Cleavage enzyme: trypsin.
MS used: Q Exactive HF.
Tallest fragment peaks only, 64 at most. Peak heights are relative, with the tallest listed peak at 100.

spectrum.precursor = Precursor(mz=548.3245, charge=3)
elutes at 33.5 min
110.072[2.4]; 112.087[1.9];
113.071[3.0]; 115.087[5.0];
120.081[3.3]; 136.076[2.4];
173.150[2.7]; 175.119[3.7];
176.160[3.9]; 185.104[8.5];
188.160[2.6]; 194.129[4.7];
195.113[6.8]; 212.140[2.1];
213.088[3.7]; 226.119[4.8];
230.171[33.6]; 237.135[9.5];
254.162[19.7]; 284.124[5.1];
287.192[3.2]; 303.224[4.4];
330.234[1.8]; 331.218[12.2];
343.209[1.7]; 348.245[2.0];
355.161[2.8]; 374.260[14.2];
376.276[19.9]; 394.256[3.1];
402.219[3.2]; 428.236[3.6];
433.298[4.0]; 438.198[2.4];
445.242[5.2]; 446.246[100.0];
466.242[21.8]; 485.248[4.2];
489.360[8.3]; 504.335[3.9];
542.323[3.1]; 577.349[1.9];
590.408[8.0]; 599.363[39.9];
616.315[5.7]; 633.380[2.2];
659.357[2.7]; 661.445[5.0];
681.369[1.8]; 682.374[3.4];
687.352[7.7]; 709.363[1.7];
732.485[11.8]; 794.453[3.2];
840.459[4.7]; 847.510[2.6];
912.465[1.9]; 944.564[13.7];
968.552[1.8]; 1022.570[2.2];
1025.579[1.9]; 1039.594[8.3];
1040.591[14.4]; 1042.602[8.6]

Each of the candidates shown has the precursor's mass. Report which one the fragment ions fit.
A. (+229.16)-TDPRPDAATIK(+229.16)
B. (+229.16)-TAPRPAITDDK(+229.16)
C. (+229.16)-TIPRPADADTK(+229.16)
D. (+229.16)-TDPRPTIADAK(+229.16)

A - (+229.16)-TDPRPDAATIK(+229.16). Matched ions (b and y): 10 for A, 3 for B, 2 for C and 7 for D.

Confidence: firm
Marked peaks:
112.087 immonium R-NH3
213.088 DP internal
230.171 whole tag
254.162 PR internal
284.124 PDA internal
287.192 y3-NH3++
303.224 a1
331.218 b1
355.161 PDAA internal
376.276 y1
428.236 b2-H2O
446.246 b2
466.242 DPRP internal
489.360 y2
542.323 parent-H2O+++
590.408 y3
599.363 y9++
661.445 y4
682.374 b4-NH3
732.485 y5
847.510 y6
944.564 y7